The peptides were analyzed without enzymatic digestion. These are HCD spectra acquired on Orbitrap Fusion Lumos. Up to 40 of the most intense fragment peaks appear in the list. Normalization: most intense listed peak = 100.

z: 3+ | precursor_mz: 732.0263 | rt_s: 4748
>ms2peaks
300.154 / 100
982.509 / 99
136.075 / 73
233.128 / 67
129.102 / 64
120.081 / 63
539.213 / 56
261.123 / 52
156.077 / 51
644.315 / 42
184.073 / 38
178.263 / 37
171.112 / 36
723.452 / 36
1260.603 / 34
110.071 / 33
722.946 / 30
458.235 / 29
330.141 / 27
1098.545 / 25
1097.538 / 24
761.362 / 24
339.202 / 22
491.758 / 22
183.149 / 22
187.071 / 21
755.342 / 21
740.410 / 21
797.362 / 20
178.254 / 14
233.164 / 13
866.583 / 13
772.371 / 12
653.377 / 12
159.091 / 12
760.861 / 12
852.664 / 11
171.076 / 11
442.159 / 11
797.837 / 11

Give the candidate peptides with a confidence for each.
{"LGELFNPYYDPLQWKSSH": 0.99}

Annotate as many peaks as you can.
| m/z | ion |
|---|---|
| 156.077 | y1 |
| 330.141 | y3 |
| 458.235 | y4 |
| 644.315 | y5 |
| 772.371 | y6 |
| 982.509 | y8 |
| 491.758 | y8(2+) |
| 1260.603 | y10 |
| 760.861 | y12(2+) |
| 171.112 | b2 |
| 300.154 | b3 |
| 1097.538 | b9 |
| 755.342 | y6-17 |
| 187.071 | internal GE |
| 233.128 | internal PY-28 |
| 261.123 | internal PY |
| 339.202 | internal PLQ |
| 442.159 | internal YYD |
| 539.213 | internal PYYD |
| 653.377 | internal PLQWK |
| 740.410 | internal PLQWKS |
| 110.071 | imm(H) |
| 120.081 | imm(F) |
| 136.075 | imm(Y) |
| 159.091 | imm(W) |
| 1098.545 | b9 13C |